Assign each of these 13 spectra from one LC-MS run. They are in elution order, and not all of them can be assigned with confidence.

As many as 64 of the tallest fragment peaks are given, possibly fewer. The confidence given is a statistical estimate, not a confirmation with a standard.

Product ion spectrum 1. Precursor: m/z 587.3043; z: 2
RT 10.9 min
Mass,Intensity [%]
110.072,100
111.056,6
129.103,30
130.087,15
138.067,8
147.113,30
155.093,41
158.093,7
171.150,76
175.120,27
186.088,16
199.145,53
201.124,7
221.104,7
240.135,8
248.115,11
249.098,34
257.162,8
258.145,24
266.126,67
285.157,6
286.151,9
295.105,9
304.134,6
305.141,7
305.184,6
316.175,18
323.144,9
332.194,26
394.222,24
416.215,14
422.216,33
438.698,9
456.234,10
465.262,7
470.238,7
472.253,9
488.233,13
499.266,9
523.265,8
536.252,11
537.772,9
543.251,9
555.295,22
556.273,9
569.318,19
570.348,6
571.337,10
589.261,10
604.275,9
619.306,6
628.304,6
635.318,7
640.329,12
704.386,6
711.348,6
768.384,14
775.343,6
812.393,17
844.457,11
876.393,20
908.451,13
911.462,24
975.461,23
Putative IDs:
#1 VVVTM(+15.99)EH(+57.02)SAK 70%
Observed mass: 1172.594 Da
Ions assigned: 110.072 [imm H], 129.103 [y1-H2O], 130.087 [y1-NH3], 147.113 [y1], 171.150 [a2], 199.145 [b2], 201.124 [y2-NH3], 305.184 [y3], 438.698 [y7++], 456.234 [y8-CH4SO++], 488.233 [y8++], 499.266 [y4], 537.772 [y9++], 628.304 [y5], 711.348 [y6-CH4SO], 775.343 [y6], 812.393 [y7-CH4SO], 876.393 [y7], 911.462 [y8-CH4SO], 975.461 [y8]

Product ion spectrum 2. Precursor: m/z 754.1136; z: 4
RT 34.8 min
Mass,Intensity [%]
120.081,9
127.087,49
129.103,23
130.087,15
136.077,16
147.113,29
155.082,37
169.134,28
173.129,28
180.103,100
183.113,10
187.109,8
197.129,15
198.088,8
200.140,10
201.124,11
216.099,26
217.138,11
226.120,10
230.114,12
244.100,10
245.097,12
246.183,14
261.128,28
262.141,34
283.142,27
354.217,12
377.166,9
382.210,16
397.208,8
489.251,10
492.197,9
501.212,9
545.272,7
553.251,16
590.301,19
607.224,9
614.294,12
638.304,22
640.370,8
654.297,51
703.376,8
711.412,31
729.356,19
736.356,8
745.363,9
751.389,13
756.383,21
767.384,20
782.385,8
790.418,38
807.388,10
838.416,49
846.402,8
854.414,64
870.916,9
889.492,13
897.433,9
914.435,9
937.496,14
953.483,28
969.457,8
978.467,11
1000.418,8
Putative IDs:
#1 GPQVYTMAPPKE(+57.02)EMTQSQVSITC(+57.02)M(+15.99)VK 30%
#2 GPQVYTM(+15.99)APPK(+57.02)EEMTQSQVSITC(+57.02)MVK 5%
Same sequence; the site is what is uncertain.
Observed mass: 3012.425 Da
Ions assigned (best match): 127.087 [a2], 129.103 [y1-H2O], 130.087 [y1-NH3], 136.077 [imm Y], 147.113 [y1], 155.082 [b2], 246.183 [y2], 283.142 [b3], 354.217 [a4], 382.210 [b4], 489.251 [y4-CH4SO], 545.272 [b5], 553.251 [y4], 590.301 [y5-CH4SO], 654.297 [y5], 767.384 [y6], 790.418 [y7-CH4SO], 854.414 [y7], 914.435 [b16-H2O++], 953.483 [y8]

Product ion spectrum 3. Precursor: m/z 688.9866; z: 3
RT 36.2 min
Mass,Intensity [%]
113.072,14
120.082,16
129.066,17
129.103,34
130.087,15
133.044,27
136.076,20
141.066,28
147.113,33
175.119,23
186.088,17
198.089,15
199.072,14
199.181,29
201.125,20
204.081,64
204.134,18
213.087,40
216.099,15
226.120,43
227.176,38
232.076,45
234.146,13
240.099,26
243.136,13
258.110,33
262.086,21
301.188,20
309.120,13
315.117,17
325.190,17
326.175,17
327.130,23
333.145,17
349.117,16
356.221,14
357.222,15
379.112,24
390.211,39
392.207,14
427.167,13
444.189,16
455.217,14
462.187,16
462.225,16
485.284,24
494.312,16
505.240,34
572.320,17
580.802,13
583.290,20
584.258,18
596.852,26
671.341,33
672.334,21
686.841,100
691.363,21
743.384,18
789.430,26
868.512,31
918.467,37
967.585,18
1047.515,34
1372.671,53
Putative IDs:
#1 C(+57.02)AM(+15.99)NSLPDIEEVK(+57.02)DQSR 70%
Observed mass: 2063.938 Da
Ions assigned: 133.044 [a1], 175.119 [y1], 204.081 [a2], 232.076 [b2], 326.175 [internal LPD], 349.117 [internal M(+15.99)NS], 379.112 [b3], 390.211 [y3], 455.217 [internal PDIE], 505.240 [y4], 580.802 [y9++], 584.258 [internal PDIEE], 686.841 [y11++], 743.384 [y12++], 789.430 [y6], 918.467 [y7], 1047.515 [y8], 1372.671 [y11]

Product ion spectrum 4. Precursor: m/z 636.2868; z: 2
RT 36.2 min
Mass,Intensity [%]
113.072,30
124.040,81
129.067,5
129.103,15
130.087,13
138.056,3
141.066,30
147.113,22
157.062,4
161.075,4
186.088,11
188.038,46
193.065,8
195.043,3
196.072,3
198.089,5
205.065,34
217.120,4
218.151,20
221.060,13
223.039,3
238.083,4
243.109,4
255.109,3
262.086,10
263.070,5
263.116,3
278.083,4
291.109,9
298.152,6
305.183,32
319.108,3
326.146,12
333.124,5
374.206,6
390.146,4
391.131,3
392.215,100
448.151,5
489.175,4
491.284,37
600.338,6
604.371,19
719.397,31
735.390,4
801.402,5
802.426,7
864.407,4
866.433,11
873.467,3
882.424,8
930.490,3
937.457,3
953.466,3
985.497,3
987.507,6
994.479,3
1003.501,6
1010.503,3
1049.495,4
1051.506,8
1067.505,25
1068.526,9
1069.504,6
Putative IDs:
#1 GM(+15.99)GGAM(+31.99)DLVSSAK 90%
Error: +4.5 ppm | Cleavages seen: 11 of 12 | From protein: Succinyl-CoA:3-ketoacid coenzyme A transferase 1, mitochondrial (OXCT1, P55809) | Position in protein: 422-434 | Observed mass: 1270.559 Da | Residues the ladder does not order: G1-M2
Ions assigned: 129.067 [internal GA], 129.103 [y1-H2O], 130.087 [y1-NH3], 141.066 [b2-CH4SO], 147.113 [y1], 186.088 [internal GGA], 198.089 [b3-CH4SO], 205.065 [b2], 218.151 [y2], 255.109 [b4-CH4SO], 262.086 [b3], 305.183 [y3], 319.108 [b4], 326.146 [b5-CH4SO], 333.124 [internal M(+15.99)GGA], 374.206 [y4-H2O], 390.146 [b5], 392.215 [y4], 489.175 [b6-CH4SO], 491.284 [y5], 604.371 [y6], 719.397 [y7], 882.424 [y8], 953.466 [y9], 1049.495 [y11-H2O], 1067.505 [y11]

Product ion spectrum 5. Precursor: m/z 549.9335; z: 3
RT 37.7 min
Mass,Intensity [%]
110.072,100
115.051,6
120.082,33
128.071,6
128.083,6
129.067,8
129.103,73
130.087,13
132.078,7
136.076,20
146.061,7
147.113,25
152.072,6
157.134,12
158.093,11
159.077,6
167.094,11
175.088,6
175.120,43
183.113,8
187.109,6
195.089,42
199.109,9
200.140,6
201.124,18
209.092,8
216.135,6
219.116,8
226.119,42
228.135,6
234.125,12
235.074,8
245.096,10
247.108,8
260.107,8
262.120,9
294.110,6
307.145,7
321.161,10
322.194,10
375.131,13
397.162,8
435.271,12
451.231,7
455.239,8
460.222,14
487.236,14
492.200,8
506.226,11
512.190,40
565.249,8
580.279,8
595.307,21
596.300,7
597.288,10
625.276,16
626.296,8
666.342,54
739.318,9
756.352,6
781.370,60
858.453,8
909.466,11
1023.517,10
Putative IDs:
#1 HGW(+15.99)DINKDAC(+57.02)LFR 75%
Observed mass: 1646.779 Da
Ions assigned: 110.072 [imm H], 120.082 [imm F], 158.093 [y1-NH3], 167.094 [a2], 175.120 [y1], 195.089 [b2], 200.140 [internal IN-CO], 228.135 [internal IN], 375.131 [internal GW(+15.99)D], 397.162 [b3], 435.271 [y3], 455.239 [y7++], 512.190 [b4], 595.307 [y4], 625.276 [b5], 666.342 [y5], 739.318 [b6], 781.370 [y6], 909.466 [y7], 1023.517 [y8]

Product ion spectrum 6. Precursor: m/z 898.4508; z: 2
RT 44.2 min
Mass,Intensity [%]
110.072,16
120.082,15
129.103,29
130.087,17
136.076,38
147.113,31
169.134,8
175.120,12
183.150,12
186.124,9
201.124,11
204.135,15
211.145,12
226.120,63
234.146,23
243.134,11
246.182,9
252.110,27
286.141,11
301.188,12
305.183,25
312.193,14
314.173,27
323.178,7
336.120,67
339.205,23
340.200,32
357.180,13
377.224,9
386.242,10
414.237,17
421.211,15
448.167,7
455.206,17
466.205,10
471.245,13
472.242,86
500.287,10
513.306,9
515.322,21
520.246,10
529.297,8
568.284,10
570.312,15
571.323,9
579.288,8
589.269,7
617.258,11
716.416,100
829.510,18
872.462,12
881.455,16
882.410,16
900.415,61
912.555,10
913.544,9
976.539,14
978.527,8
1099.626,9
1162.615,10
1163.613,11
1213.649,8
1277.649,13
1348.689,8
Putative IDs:
#1 YGDLANWM(+15.99)IPGK(+57.02)MVK 70%
Observed mass: 1794.887 Da
Ions assigned: 129.103 [y1-H2O], 130.087 [y1-NH3], 136.076 [imm Y], 147.113 [y1], 246.182 [y2], 286.141 [internal GDL], 336.120 [b3], 340.200 [internal PGK(+57.02)], 357.180 [internal GDLA], 377.224 [y3], 448.167 [internal NWM(+15.99)], 520.246 [b5], 570.312 [internal PGK(+57.02)MV], 617.258 [b6-NH3], 716.416 [y6], 829.510 [y7], 976.539 [y8], 1162.615 [y9], 1163.613 [y9 iso1]

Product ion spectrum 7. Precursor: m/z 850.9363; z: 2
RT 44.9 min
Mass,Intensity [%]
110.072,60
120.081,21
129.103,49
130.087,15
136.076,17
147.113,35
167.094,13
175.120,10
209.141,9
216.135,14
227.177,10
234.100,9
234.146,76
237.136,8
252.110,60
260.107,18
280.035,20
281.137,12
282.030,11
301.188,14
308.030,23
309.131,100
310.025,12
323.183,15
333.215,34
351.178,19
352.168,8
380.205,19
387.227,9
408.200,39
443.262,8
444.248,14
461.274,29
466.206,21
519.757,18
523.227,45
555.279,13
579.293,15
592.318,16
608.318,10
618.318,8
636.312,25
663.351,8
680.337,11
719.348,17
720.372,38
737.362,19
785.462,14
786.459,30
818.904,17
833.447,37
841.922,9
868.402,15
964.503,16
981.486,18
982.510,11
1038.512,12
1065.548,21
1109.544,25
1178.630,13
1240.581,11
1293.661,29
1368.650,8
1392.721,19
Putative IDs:
#1 (+57.02)-GGHVDLTMLGAMQVSK 40%
#2 GGH(+57.02)VDLTMLGAMQVSK 30%
Same sequence; the site is what is uncertain.
Observed mass: 1699.858 Da
Ions assigned (best match): 110.072 [imm H], 129.103 [y1-H2O], 130.087 [y1-NH3], 147.113 [y1], 209.141 [internal HV-CO], 216.135 [y2-H2O], 234.146 [y2], 237.136 [internal HV], 260.107 [internal MQ], 281.137 [a3], 309.131 [b3], 333.215 [y3], 380.205 [a4], 408.200 [b4], 443.262 [y4-H2O], 444.248 [y4-NH3], 461.274 [y4], 519.757 [b10++], 523.227 [b5], 555.279 [b11++], 592.318 [y5], 608.318 [a6], 636.312 [b6], 663.351 [y6], 719.348 [b7-H2O], 720.372 [y7], 737.362 [b7], 841.922 [precursor-H2O++], 868.402 [b8], 964.503 [y9], 981.486 [b9], 1038.512 [b10], 1065.548 [y10], 1109.544 [b11], 1178.630 [y11], 1240.581 [b12], 1293.661 [y12], 1368.650 [b13], 1392.721 [y13]

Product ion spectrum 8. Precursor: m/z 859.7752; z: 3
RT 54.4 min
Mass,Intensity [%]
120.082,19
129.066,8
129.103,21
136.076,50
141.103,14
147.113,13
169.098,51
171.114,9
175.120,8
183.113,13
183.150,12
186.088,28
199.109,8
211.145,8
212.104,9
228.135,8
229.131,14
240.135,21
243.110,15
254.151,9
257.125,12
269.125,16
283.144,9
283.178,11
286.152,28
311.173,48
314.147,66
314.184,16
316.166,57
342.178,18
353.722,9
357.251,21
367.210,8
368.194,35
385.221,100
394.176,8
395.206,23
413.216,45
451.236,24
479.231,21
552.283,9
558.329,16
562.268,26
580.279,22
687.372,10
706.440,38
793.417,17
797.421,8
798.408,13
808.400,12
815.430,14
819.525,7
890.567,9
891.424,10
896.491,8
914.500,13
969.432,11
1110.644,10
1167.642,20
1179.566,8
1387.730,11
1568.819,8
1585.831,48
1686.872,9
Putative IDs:
#1 AGGAGVPAFYTPTGYGT(-18.01)LVQEGGSPIK 85%
Error: +4.9 ppm | Cleavages seen: 15 of 26 | From protein: Succinyl-CoA:3-ketoacid coenzyme A transferase 1, mitochondrial (OXCT1, P55809) | Position in protein: 147-173 | Observed mass: 2576.304 Da | Residues the ladder does not order: A1-G2, P7-Y10, P12-T13, G14-Y15, G16-L18, G22-S24, P25-I26
Ions assigned: 120.082 [imm F], 129.066 [b2], 129.103 [y1-H2O], 136.076 [imm Y], 147.113 [y1], 186.088 [b3], 228.135 [internal AGV], 229.131 [a4], 243.110 [internal GGAG], 254.151 [internal GVP], 257.125 [b4], 286.152 [a5], 314.147 [b5], 316.166 [internal PAF], 357.251 [y3], 385.221 [a6], 395.206 [b6-H2O], 413.216 [b6], 479.231 [internal PAFY], 558.329 [y6], 580.279 [internal PAFYT], 687.372 [y7], 793.417 [y16++], 797.421 [y8-H2O], 798.408 [y8-NH3], 815.430 [y8], 896.491 [y9-H2O], 914.500 [y9], 1167.642 [y12], 1387.730 [y14], 1585.831 [y16], 1686.872 [y17]

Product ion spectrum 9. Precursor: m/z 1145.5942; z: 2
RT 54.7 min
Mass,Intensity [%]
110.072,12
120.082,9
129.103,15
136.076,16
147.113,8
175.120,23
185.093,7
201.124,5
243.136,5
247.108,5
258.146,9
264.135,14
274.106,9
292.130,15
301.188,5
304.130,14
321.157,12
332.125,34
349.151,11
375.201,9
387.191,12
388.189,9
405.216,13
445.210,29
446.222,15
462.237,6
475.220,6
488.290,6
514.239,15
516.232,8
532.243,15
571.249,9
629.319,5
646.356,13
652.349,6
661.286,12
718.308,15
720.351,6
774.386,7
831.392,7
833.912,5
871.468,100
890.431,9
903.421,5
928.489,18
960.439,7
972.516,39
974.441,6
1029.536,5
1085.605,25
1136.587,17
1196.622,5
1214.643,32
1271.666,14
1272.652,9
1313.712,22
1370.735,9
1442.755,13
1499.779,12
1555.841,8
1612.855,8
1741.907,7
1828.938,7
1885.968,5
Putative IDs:
#1 QYLSGE(+57.02)LEVELTPQGTLAER 65%
Observed mass: 2289.174 Da
Ions assigned: 136.076 [imm Y], 175.120 [y1], 201.124 [internal LS], 243.136 [internal LE], 258.146 [internal LSG], 264.135 [a2], 292.130 [b2], 375.201 [y3], 388.189 [b3-NH3], 405.216 [b3], 475.220 [b4-NH3], 488.290 [y4], 532.243 [b5-NH3], 646.356 [y6], 718.308 [b6-NH3], 831.392 [b7-NH3], 871.468 [y8], 960.439 [b8-NH3], 972.516 [y9], 1085.605 [y10], 1136.587 [precursor-H2O++], 1214.643 [y11], 1313.712 [y12], 1442.755 [y13], 1555.841 [y14], 1741.907 [y15], 1885.968 [y17]

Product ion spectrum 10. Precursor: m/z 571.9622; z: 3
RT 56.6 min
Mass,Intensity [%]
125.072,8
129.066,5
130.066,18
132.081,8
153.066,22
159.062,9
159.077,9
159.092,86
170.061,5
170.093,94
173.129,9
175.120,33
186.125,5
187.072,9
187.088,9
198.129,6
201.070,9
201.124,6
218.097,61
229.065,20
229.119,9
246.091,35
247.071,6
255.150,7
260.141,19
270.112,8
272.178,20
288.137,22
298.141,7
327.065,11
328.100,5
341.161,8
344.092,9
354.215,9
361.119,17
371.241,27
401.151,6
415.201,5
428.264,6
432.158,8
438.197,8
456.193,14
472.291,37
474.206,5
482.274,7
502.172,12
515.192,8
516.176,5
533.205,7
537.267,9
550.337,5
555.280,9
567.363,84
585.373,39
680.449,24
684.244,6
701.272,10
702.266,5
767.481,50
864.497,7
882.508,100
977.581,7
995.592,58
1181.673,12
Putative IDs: not identified
Observed mass: 1712.865 Da

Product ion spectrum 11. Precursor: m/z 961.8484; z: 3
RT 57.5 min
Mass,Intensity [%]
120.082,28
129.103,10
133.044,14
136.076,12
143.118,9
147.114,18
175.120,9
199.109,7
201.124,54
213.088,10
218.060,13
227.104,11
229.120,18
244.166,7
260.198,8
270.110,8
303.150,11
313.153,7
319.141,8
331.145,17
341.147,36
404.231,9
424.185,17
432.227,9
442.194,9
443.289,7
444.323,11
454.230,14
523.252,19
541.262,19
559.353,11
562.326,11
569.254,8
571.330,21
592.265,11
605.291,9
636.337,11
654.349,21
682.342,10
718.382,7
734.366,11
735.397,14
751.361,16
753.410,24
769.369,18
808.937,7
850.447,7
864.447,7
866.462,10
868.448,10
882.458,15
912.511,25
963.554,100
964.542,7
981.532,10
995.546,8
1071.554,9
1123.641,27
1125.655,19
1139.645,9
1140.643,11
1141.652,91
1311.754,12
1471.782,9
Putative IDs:
#1 DIPDGATVLVGGFGLC(+57.02)GIP(+15.99)ENLIDALLK 35%
Observed mass: 2882.523 Da
Ions assigned: 120.082 [imm F], 129.103 [y1-H2O], 133.044 [imm C(cam)], 147.114 [y1], 201.124 [a2], 229.120 [b2], 260.198 [y2], 270.110 [internal PDG], 319.141 [internal GGFG], 331.145 [internal GLC(+57.02)], 341.147 [internal PDGA], 442.194 [internal PDGAT], 444.323 [y4], 541.262 [a6], 559.353 [y5], 562.326 [y10-H2O++], 569.254 [b6], 571.330 [y10++], 751.361 [b8-H2O], 769.369 [b8], 864.447 [b9-H2O], 882.458 [b9], 981.532 [b10], 1123.641 [y10-H2O], 1141.652 [y10], 1311.754 [y12], 1471.782 [y13]

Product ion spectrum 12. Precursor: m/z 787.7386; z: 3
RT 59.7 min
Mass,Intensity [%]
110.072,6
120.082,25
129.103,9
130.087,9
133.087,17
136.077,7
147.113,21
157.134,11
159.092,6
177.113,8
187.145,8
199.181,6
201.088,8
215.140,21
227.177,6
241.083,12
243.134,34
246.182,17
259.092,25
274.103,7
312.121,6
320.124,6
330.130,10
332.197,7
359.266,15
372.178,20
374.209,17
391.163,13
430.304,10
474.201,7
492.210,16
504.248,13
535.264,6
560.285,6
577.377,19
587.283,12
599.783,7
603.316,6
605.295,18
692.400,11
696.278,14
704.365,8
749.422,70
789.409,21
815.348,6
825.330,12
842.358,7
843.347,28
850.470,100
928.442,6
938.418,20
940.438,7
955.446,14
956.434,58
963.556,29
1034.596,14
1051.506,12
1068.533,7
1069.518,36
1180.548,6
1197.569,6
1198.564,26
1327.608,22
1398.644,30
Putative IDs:
#1 EFNGQ(-17.03)HFILEEAITGDFALVK 55%
#2 EFN(-17.03)GQHFILEEAITGDFALVK 15%
Same sequence; the site is what is uncertain.
Observed mass: 2360.194 Da
Ions assigned (best match): 110.072 [imm H], 120.082 [imm F], 129.103 [y1-H2O], 130.087 [y1-NH3], 147.113 [y1], 187.145 [internal IT-CO], 199.181 [internal IL-CO], 201.088 [internal EA], 215.140 [internal IT], 227.177 [internal IL], 241.083 [internal EE-H2O], 243.134 [internal LE], 246.182 [y2], 259.092 [internal EE], 274.103 [internal TGD], 312.121 [internal EEA-H2O], 320.124 [internal GDF], 330.130 [internal EEA], 332.197 [internal FAL], 359.266 [y3], 372.178 [internal LEE], 391.163 [b3], 430.304 [y4], 535.264 [b9++], 577.377 [y5], 599.783 [b10++], 692.400 [y6], 696.278 [b6], 749.422 [y7], 815.348 [a7], 825.330 [b7-H2O], 843.347 [b7], 850.470 [y8], 928.442 [a8], 938.418 [b8-H2O], 956.434 [b8], 963.556 [y9], 1034.596 [y10], 1051.506 [b9-H2O], 1069.518 [b9], 1180.548 [b10-H2O], 1198.564 [b10], 1327.608 [b11], 1398.644 [b12]

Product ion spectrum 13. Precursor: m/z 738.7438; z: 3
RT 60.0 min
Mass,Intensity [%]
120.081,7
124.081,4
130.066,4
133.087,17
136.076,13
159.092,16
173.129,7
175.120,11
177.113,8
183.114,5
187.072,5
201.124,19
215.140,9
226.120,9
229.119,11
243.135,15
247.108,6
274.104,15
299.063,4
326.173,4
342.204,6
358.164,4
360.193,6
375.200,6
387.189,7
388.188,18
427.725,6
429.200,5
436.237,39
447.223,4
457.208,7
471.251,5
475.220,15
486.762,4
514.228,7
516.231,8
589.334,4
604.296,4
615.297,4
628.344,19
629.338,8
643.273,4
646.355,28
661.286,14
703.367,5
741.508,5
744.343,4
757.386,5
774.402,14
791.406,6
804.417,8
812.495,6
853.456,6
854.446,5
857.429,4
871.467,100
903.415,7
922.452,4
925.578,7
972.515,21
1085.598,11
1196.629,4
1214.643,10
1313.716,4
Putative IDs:
#1 K(+57.02)GLTLIELWEGLTVDDVQK 30%
#2 (+57.02)-KGLTLIELWEGLTVDDVQK 5%
Same sequence; the site is what is uncertain.
Observed mass: 2213.210 Da
Ions assigned (best match): 159.092 [imm W], 226.120 [b2-NH3], 604.296 [y5], 703.367 [y6], 757.386 [y13-H2O++], 804.417 [y7], 812.495 [b7], 925.578 [b8]

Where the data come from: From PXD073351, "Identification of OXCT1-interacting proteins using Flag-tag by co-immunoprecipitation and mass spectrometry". Sample: Homo sapiens. The peptides come from proteins digested with trypsin. Fragmentation by HCD; spectra measured on Q Exactive HF-X.